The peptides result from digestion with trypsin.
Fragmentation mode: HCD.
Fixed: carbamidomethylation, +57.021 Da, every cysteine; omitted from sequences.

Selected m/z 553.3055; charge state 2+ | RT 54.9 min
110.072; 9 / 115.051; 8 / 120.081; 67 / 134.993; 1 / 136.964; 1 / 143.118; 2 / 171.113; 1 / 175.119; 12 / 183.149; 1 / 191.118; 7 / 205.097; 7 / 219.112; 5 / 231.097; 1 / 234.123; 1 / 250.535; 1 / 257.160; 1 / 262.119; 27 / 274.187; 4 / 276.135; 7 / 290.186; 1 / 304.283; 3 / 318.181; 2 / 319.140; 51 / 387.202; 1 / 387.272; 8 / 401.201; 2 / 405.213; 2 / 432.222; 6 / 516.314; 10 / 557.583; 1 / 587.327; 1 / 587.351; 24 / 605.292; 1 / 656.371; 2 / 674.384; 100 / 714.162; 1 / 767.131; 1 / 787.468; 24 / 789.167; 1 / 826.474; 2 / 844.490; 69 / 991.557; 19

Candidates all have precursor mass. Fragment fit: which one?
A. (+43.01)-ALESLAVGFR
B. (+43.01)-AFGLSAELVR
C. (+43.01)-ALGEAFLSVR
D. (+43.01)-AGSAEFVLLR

Answer: B, (+43.01)-AFGLSAELVR. Per candidate, the matched b and y ions number 3 for A, 13 for B, 4 for C and 3 for D.

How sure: 0.99
Ion assignments: b1+ (115.051), imm(F) (120.081), GL-CO internal (143.118), GL internal (171.113), y1+ (175.119), FG internal (205.097), a2+ (234.123), y2-NH3+ (257.160), b2+ (262.119), y2+ (274.187), FGL internal (318.181), b3+ (319.140), y3+ (387.272), LSAE internal (401.201), FGLS internal (405.213), b4+ (432.222), y4+ (516.314), y5+ (587.351), y6-H2O+ (656.371), y6+ (674.384), y7+ (787.468), y8-H2O+ (826.474), y8+ (844.490), y9+ (991.557)